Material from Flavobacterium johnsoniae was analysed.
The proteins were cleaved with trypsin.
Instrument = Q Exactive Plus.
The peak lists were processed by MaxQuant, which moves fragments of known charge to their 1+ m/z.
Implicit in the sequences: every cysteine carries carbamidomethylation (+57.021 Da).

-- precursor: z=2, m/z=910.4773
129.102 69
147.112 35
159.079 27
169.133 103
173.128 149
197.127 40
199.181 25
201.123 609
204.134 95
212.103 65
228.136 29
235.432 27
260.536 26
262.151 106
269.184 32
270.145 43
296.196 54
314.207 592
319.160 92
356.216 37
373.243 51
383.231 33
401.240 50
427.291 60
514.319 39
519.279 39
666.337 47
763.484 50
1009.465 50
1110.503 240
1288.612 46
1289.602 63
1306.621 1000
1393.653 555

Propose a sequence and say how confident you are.
SLLLSPVTNNDFSIDGK [0.99]

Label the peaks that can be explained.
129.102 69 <y1-H2O+>
147.112 35 <y1+>
159.079 27 <unassigned>
169.133 103 <internal-PV-CO>
173.128 149 <a2+>
197.127 40 <internal-PV>
199.181 25 <unassigned>
201.123 609 <b2+>
204.134 95 <y2+>
212.103 65 <unassigned>
228.136 29 <unassigned>
235.432 27 <unassigned>
260.536 26 <unassigned>
262.151 106 <unassigned>
269.184 32 <unassigned>
270.145 43 <unassigned>
296.196 54 <b3-H2O+>
314.207 592 <b3+>
319.160 92 <y3+>
356.216 37 <unassigned>
373.243 51 <unassigned>
383.231 33 <unassigned>
401.240 50 <unassigned>
427.291 60 <b4+>
514.319 39 <b5+>
519.279 39 <y5+>
666.337 47 <y6+>
763.484 50 <unassigned>
1009.465 50 <y9+>
1110.503 240 <y10+>
1288.612 46 <y12-H2O+>
1289.602 63 <y12-NH3+>
1306.621 1000 <y12+>
1393.653 555 <y13+>

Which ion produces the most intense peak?
The ion y12+ accounts for m/z 1306.621: the last 12 residues (PVTNNDFSIDGK), charge 1+.

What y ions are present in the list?
y1, y2, y3, y5, y6, y9, y10, y12 and y13.